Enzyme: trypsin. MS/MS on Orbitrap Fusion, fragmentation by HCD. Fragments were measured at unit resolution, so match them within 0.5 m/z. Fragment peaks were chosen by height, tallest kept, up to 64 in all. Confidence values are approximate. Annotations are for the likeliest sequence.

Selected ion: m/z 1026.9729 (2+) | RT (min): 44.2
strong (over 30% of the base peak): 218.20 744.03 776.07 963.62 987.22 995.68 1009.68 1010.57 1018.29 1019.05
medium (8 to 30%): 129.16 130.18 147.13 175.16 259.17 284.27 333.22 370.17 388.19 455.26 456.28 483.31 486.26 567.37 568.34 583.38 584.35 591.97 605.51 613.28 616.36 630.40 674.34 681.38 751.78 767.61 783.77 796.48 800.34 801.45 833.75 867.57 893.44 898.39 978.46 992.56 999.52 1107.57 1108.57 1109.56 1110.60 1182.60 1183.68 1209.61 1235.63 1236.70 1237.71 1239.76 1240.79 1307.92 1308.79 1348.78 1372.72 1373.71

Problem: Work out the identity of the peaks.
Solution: [(129.16, "y1-H2O"), (147.13, "y1"), (218.20, "y2"), (259.17, "b2"), (333.22, "y3"), (370.17, "b3-H2O"), (388.19, "b3"), (483.31, "b4-H2O"), (567.37, "y5"), (605.51, "y11++"), (630.40, "b5"), (681.38, "y6"), (744.03, "b13++"), (796.48, "y7"), (833.75, "y15++"), (867.57, "y8"), (1018.29, "parent-H2O++"), (1209.61, "y11"), (1372.72, "b12"), (1373.71, "b12 iso1")]

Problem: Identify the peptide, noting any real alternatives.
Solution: EEEIEVDSRVADNSFDAK (99%)

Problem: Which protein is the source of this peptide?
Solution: Nucleolar and coiled-body phosphoprotein 1 (NOLC1, Q14978), residues 630 to 647.